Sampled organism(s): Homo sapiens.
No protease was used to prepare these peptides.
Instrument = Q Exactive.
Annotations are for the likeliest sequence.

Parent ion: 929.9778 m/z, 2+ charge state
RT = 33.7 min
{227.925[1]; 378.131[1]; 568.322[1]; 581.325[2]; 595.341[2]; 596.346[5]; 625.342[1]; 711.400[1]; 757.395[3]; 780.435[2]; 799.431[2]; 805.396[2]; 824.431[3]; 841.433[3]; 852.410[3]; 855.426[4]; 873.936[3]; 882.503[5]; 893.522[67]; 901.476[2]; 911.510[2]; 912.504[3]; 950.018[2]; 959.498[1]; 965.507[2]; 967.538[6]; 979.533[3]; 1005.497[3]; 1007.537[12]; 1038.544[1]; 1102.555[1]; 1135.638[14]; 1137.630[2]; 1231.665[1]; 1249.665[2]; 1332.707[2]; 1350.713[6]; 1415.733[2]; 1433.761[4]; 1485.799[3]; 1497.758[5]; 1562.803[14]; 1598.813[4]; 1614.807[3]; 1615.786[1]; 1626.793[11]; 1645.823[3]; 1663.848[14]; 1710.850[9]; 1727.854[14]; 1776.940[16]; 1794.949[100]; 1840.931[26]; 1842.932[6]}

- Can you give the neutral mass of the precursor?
  That works out to 1857.941 Da: (m/z − 1.00728) × 2.

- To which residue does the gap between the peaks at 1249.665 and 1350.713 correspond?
  The difference is 101.048, which corresponds to threonine (T), residue mass 101.048.

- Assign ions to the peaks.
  [(852.410, "y(7)"), (965.507, "y(8) +L"), (1102.555, "y(9) +H"), (1485.799, "y(12) +NLR"), (1614.807, "y(13) +E"), (757.395, "b(6)"), (1007.537, "b(8) +HL"), (1135.638, "b(9) +K"), (568.322, "b(9)++"), (1249.665, "b(10) +N"), (625.342, "b(10)++"), (1350.713, "b(11) +T"), (1497.758, "b(12) +M(ox)"), (1626.793, "b(13) +E"), (1727.854, "b(14) +T"), (1231.665, "b(10)-H2O"), (1332.707, "b(11)-H2O"), (1433.761, "b(12)-CH4SO"), (1562.803, "b(13)-CH4SO"), (805.396, "b(13)-NH3++"), (1663.848, "b(14)-CH4SO"), (1710.850, "b(14)-NH3"), (855.426, "b(14)-H2O++"), (1598.813, "a(13)"), (378.131, "internal TM(ox)E")]

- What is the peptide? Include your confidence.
  FPENLRHLKNTM(ox)ETI - firm, 99%

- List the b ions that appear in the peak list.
  b6, b8, b9, b10, b11, b12, b13 and b14.